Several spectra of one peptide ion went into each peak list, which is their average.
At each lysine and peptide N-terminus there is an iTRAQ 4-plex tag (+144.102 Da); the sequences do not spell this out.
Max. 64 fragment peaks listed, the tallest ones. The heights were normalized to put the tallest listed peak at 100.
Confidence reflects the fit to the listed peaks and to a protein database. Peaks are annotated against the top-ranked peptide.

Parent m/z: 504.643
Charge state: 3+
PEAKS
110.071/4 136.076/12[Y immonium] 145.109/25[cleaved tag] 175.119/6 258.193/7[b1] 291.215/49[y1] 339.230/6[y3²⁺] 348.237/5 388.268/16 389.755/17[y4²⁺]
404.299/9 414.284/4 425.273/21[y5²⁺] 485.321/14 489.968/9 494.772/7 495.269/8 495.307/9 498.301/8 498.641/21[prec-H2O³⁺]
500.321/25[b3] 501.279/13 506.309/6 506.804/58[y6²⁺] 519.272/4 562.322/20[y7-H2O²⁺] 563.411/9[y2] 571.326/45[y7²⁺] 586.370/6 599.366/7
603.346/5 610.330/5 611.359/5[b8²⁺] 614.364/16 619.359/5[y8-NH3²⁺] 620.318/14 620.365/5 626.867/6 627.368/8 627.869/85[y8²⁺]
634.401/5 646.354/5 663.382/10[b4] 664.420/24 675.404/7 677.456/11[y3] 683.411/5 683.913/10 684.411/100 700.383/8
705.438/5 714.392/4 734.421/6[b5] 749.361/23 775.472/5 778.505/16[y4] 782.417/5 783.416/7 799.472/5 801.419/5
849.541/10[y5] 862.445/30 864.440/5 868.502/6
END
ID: LLEYATNKK
Confidence: confident, 99%
Formula: C61[13C]9H118N15[15N]3O18 | Monoisotopic mass: 1510.9084 Da | Cleavages seen: 8 of 8

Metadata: Species: Plasmodium falciparum. Fragmentation method: HCD.